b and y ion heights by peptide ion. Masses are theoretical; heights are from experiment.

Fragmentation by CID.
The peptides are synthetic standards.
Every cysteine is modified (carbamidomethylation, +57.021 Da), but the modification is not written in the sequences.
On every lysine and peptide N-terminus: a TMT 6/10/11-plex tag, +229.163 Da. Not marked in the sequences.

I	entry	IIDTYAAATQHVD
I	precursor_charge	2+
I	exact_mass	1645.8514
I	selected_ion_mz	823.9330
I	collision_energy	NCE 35
m/z	相対強度	帰属
343.25	3	b1
370.17	5	y3
371.18	2	y7(2+)
456.34	2	b2
498.23	2	y4
571.37	14	b3
599.28	4	y5
652.81	5	y12(2+)
670.32	3	y6
672.41	6	b4
707.88	80	b11(2+)
741.35	4	y7
757.41	100	b12(2+)
812.39	3	y8
835.48	4	b5
906.51	8	b6
975.45	1	y9
977.55	9	b7
1048.59	10	b8
1076.50	7	y10
1149.64	8	b9
1277.69	10	b10
1304.61	2	y12
$$$$

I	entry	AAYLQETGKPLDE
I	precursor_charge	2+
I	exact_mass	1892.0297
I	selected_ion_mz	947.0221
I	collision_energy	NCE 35
m/z	相対強度	帰属
301.21	7	b1
372.24	13	b2
473.22	10	y4
535.31	24	b3
623.33	1	y9(2+)
648.39	15	b4
710.91	100	b9(2+)
761.40	6	y11(2+)
776.45	16	b5
796.92	13	y12(2+)
815.98	7	b11(2+)
830.48	6	y5
887.50	16	y6
905.49	19	b6
988.55	16	y7
1006.54	8	b7
1063.56	4	b8
1117.59	7	y8
1245.65	5	y9
1358.74	4	y10
1420.82	7	b9
1517.87	2	b10
1521.80	1	y11
1592.84	2	y12
$$$$

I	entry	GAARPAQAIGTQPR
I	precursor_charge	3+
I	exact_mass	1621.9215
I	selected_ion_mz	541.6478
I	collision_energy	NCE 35
m/z	相対強度	帰属
175.12	3	y1
272.17	8	y2
279.65	3	y5(2+)
287.19	2	b1
293.19	18	b4(2+)
358.23	5	b2
377.23	4	b6(2+)
400.23	4	y3
429.27	9	b3
435.74	2	y8(2+)
441.26	9	b7(2+)
471.26	2	y9(2+)
476.78	20	b8(2+)
501.28	6	y4
519.79	20	y10(2+)
533.32	19	b9(2+)
558.30	34	y5
561.83	15	b10(2+)
585.37	4	b4
597.84	2	y11(2+)
612.36	20	b11(2+)
633.36	5	y12(2+)
668.88	5	y13(2+)
671.38	24	y6
676.39	100	b12(2+)
724.91	14	b13(2+)
742.42	18	y7
870.48	6	y8
941.52	1	y9
1038.57	16	y10
1223.71	1	b11
$$$$

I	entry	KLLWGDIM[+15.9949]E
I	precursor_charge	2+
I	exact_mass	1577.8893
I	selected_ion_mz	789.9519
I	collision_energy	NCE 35
m/z	相対強度	帰属
295.10	3	y2
408.18	2	y3
500.34	5	b4(2+)
528.85	2	b5(2+)
586.37	100	b6(2+)
587.43	17	b1
642.91	38	b7(2+)
700.51	5	b2
716.43	40	b8(2+)
766.31	5	y6
813.60	9	b3
999.68	6	b4
1056.70	2	b5
1171.72	6	b6
1284.81	6	b7
$$$$

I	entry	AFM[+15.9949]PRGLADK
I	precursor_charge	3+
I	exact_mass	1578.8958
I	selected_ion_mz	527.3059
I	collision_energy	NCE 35
m/z	相対強度	帰属
376.28	100	y1
491.30	33	y2
562.34	33	y3
595.31	17	b3
602.82	67	b9(2+)
732.45	33	y5
$$$$

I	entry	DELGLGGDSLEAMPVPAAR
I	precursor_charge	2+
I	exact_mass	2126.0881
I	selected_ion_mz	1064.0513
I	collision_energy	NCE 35
m/z	相対強度	帰属
345.20	15	b1
414.25	15	y4
474.24	34	b2
513.31	2	y5
571.31	1	y11(2+)
587.32	22	b3
610.37	31	y6
628.82	1	y12(2+)
644.35	38	b4
657.33	1	y13(2+)
685.84	2	y14(2+)
741.41	19	y7
742.38	7	y15(2+)
757.43	29	b5
770.89	5	y16(2+)
812.44	49	y8
814.45	17	b6
871.47	7	b7
941.49	14	y9
986.50	91	b8
1054.57	32	y10
1073.53	7	b9
1141.60	100	y11
1186.62	10	b10
1256.63	6	y12
1313.65	14	y13
1315.66	31	b11
1370.67	50	y14
1386.69	24	b12
1483.76	12	y15
1517.74	32	b13
1540.78	35	y16
1614.79	1	b14
1653.86	15	y17
1713.86	16	b15
1782.91	15	y18
1952.98	5	b18
$$$$

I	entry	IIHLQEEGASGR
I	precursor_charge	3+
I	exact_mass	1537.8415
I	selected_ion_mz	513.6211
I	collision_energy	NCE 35
m/z	相対強度	帰属
175.12	2	y1
232.14	2	y2
297.20	52	b3(2+)
319.17	11	y3
343.25	5	b1
353.74	27	b4(2+)
390.21	8	y4
417.77	100	b5(2+)
447.23	44	y5
456.34	32	b2
473.73	31	y9(2+)
482.29	64	b6(2+)
542.26	5	y10(2+)
546.82	50	b7(2+)
575.33	7	b8(2+)
576.27	49	y6
593.40	81	b3
610.85	7	b9(2+)
654.36	4	b10(2+)
705.32	70	y7
706.48	59	b4
833.37	26	y8
834.54	16	b5
946.46	4	y9
$$$$

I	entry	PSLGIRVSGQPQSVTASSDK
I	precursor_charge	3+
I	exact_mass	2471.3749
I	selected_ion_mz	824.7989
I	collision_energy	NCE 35
m/z	相対強度	帰属
376.28	52	y1
414.26	5	b2
427.28	3	b6(2+)
468.76	1	y7(2+)
476.81	2	b7(2+)
491.30	7	y2
512.28	1	y8(2+)
520.33	2	b8(2+)
527.34	5	b3
548.84	3	b9(2+)
578.33	15	y3
584.36	7	b4
612.87	22	b10(2+)
624.84	10	y10(2+)
661.39	10	b11(2+)
665.37	35	y4
697.44	6	b5
717.38	5	y12(2+)
725.42	38	b12(2+)
736.40	29	y5
760.89	8	y13(2+)
768.94	31	b13(2+)
810.43	18	y14(2+)
837.45	40	y6
853.55	3	b6
869.00	36	b15(2+)
888.48	5	y15(2+)
904.52	25	b16(2+)
936.52	15	y7
945.02	2	y16(2+)
948.03	17	b17(2+)
952.61	3	b7
973.53	18	y17(2+)
991.55	6	b18(2+)
1023.55	21	y8
1030.07	8	y18(2+)
1039.65	7	b8
1049.06	100	b19(2+)
1073.59	8	y19(2+)
1096.67	4	b9
1151.61	5	y9
1224.73	21	b10
1248.66	12	y10
1449.84	2	b12
1520.78	1	y13
1536.87	2	b13
1619.84	1	y14
1635.94	2	b14
$$$$

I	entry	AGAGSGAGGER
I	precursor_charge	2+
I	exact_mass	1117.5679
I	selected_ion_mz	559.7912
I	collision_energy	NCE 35
m/z	相対強度	帰属
175.12	35	y1
245.12	6	y5(2+)
273.64	12	y6(2+)
301.21	33	b1
304.16	4	y2
345.66	4	y8(2+)
358.23	30	b2
361.18	10	y3
409.69	7	y10(2+)
418.20	8	y4
429.27	38	b3
486.29	21	b4
489.24	7	y5
573.32	10	b5
630.34	29	b6
633.30	16	y7
690.32	22	y8
701.38	46	b7
758.40	27	b8
761.35	39	y9
815.42	33	b9
818.38	65	y10
944.46	100	b10
$$$$